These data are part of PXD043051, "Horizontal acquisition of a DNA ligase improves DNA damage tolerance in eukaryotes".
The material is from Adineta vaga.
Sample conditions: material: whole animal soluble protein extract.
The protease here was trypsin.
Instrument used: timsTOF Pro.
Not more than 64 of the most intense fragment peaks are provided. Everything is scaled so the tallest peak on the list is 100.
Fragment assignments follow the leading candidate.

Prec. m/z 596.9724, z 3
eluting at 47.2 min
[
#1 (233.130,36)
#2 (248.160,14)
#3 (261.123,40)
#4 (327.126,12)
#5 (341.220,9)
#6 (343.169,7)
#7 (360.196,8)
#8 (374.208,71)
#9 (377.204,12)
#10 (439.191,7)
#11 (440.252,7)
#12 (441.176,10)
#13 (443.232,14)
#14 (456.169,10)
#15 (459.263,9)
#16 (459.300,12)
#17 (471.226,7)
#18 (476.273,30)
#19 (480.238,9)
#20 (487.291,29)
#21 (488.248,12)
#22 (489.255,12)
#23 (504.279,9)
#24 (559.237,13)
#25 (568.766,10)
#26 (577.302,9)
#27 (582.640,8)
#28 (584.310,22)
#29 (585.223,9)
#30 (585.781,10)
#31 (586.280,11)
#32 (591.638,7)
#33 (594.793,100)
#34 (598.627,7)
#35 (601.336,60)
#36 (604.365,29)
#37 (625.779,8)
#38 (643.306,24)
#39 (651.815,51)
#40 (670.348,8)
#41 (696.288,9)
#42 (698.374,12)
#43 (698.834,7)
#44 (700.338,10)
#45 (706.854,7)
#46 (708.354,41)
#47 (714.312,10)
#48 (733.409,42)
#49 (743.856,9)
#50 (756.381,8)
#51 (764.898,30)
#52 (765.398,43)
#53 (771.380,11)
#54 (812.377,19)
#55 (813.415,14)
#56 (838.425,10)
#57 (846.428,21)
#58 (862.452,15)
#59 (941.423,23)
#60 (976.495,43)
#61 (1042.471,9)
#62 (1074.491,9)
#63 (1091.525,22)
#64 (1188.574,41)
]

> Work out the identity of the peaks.
248.160 (y2 +TK), 377.204 (y3 +E), 862.452 (y7), 976.495 (y8 +N), 1091.525 (y9 +D), 1188.574 (y10 +P), 594.793 (y10^2), 651.815 (y11^2 +N), 708.354 (y12^2 +L), 764.898 (y13^2 +L), 846.428 (y14^2 +Y), 261.123 (b2 +PY), 374.208 (b3 +L), 487.291 (b4 +L), 601.336 (b5 +N), 813.415 (b7 +PD), 706.854 (b12^2), 771.380 (b13^2 +E), 480.238 (y8-NH3^2), 1074.491 (y9-NH3), 585.781 (y10-H2O^2), 586.280 (y10-NH3^2), 643.306 (y11-NH3^2), 756.381 (y13-NH3^2), 584.310 (b5-NH3), 233.130 (a2), 341.220 (internal-LLN), 441.176 (internal-NPDN), 504.279 (internal-YLLN), 765.398 (y13^2 iso1)

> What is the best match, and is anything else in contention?
* PYLLNPDNDEKIETK - 98%

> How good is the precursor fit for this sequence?
Referenced to the computed m/z of 596.9720, the error is +0.7 ppm.

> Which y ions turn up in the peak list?
y2, y3, y7, y8, y9, y10, y11, y12, y13 and y14.

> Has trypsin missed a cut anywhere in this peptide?
Number missed: 1, directly after K11.